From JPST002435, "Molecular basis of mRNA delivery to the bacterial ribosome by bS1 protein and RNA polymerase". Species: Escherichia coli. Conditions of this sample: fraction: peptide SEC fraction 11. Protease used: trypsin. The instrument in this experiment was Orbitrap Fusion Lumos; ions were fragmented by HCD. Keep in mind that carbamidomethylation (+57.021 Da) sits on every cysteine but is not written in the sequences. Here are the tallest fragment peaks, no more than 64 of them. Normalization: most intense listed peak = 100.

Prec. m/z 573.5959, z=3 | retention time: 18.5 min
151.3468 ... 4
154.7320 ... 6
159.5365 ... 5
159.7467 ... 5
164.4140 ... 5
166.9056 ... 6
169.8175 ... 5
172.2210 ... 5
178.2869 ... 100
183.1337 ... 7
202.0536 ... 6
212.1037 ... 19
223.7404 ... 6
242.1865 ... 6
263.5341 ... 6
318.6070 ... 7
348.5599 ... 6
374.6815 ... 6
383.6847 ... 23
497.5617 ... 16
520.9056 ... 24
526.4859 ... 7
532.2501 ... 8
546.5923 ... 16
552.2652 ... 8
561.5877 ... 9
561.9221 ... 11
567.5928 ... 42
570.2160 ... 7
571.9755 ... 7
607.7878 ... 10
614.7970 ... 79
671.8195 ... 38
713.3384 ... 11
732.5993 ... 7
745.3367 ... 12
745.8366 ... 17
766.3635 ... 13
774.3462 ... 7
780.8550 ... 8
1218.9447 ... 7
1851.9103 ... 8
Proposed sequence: no confident match